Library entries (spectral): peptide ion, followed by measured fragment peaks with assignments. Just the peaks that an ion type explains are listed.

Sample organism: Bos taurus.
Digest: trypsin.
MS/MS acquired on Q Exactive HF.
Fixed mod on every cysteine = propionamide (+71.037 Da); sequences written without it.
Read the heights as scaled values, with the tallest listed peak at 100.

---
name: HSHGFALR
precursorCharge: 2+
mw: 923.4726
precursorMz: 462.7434
mz: [86.097,110.071,112.087,158.092,167.093,175.119,195.088,197.103,207.087,225.098,271.175,319.146,344.146,350.698,359.239,385.208,394.213,413.193,453.738,506.309,563.329,619.277,637.281,683.364,700.388,732.357,769.410,787.420]
i: [5,100,2,3,1,16,6,10,6,58,2,2,2,18,2,2,14,1,39,5,33,1,1,2,36,1,2,18]
annotation: ["imm. L/I","imm. H","imm. R-NH3","y1-NH3","internal-HG-CO","y1","internal-HG","a2","b2-H2O","b2","y2-NH3","b6++","b3-H2O","y6++","y3","y7-H2O++","y7++","internal-HGFA","parent-H2O++","y4","y5","b6-H2O","b6","y6-NH3","y6","b7-H2O","y7-H2O","y7"]
Probability: 99%

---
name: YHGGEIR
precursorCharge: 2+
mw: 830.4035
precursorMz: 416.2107
mz: [84.045,86.097,102.055,110.072,112.087,136.076,158.093,175.119,195.088,215.139,225.124,243.135,244.093,271.177,273.135,288.203,301.130,325.673,334.678,357.178,358.149,381.152,407.697,474.267,514.264,531.289,544.221,668.349]
i: [4,11,5,34,3,11,5,32,4,11,7,3,3,2,22,33,52,1,100,2,2,5,5,6,3,78,2,3]
annotation: ["imm. E-H2O","imm. L/I","imm. E","imm. H","imm. R-NH3","imm. Y","y1-NH3","y1","internal-HG","internal-EI-CO","internal-EI-H2O","internal-EI","internal-GGE","y2-NH3","a2","y2","b2","y6-H2O++","y6++","internal-GGEI","b3","internal-HGGE","parent-NH3++","y4","y5-NH3","y5","b5","y6"]
Probability: 95%

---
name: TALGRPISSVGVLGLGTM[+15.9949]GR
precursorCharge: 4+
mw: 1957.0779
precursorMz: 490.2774
mz: [145.097,173.092,175.119,228.135,232.140,260.121,268.166,315.180,316.664,379.177,433.250,473.246,480.224,511.296,519.234,520.302,537.244,569.830,586.329,625.338,643.350,650.325,689.339,707.347,820.437,865.490,883.498,982.565,1039.588,1138.654]
i: [41,38,24,7,15,13,10,12,7,12,8,76,18,9,12,24,100,10,10,13,66,10,10,50,7,7,15,9,74,14]
annotation: ["a2","b2","y1","internal-GLG","y2","y5-H2O++","b3-H2O","y3-CH4SO","y6-H2O++","y3","b9-H2O++","y5-CH4SO","y4","b11-H2O++","y5-H2O","b11++","y5","b12++","y6-CH4SO","y13++","y7-CH4SO","y6","y7-H2O","y7","y8","b9-H2O","b9","b10","b11","b12"]
Probability: 99%